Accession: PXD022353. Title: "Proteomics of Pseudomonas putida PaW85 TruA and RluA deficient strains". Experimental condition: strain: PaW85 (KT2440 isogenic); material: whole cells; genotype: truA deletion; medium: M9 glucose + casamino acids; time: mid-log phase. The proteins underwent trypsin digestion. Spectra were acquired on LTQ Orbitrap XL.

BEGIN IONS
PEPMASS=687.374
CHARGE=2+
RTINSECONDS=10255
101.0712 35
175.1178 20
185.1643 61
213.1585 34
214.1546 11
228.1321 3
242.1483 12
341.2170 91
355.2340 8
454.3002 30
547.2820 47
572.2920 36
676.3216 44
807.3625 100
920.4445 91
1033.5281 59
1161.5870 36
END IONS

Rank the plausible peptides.
LVQLLMEGSLDR
P(correct): 99%
Alternatives: -

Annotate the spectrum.
175.1178 -> y1 +R, 547.2820 -> y5, 676.3216 -> y6 +E, 807.3625 -> y7 +M, 920.4445 -> y8 +L, 1033.5281 -> y9 +L, 1161.5870 -> y10 +Q, 213.1585 -> b2 +LV, 341.2170 -> b3 +Q, 454.3002 -> b4 +L, 572.2920 -> y10-H2O++, 185.1643 -> a2, 214.1546 -> internal QL-CO, 228.1321 -> internal VQ, 242.1483 -> internal QL, 355.2340 -> internal QLL, 101.0712 -> imm Q

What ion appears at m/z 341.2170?
The peak at m/z 341.2170 belongs to b3, i.e. the first 3 residues (LVQ), charge 1+.

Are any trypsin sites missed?
No site was missed.

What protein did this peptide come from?
Flagellar secretion chaperone FliS (fliS, Q88ES8), residues 27 to 38.

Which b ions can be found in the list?
b2, b3 and b4.